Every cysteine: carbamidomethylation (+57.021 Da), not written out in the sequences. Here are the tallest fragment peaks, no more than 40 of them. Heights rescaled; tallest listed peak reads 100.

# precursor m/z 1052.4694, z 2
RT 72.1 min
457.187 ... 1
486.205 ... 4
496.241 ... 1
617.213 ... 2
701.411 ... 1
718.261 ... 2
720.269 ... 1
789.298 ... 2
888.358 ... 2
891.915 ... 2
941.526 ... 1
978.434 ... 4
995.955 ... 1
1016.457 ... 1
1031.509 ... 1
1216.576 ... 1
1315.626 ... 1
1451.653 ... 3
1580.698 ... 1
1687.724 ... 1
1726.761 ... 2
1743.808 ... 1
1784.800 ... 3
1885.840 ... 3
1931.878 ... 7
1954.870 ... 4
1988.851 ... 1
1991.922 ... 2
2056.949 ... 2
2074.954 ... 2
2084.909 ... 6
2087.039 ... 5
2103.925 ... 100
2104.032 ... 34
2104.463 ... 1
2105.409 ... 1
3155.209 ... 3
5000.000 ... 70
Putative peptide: GDFHCTAVWSSFDVSNFK
Est. probability: 90%
Theoretical neutral mass: 2102.9156 Da
Bond coverage: 7 of 17
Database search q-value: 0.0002
Residues whose order the peaks leave open: G1-D2, W9-K18
Ion assignments: {"2103.93": "precursor", "1931.88": "y16", "1784.80": "y15", "617.21": "b5", "888.36": "b8", "789.30": "b7", "718.26": "b6", "457.19": "b4", "1216.58": "y10", "1315.63": "y11"}

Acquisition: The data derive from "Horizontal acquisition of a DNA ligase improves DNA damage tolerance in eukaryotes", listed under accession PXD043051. Sample source (organism): Adineta vaga. Recorded for this sample: material: whole animal soluble protein extract. The enzyme used for digestion was trypsin. Instrument of acquisition: timsTOF Pro.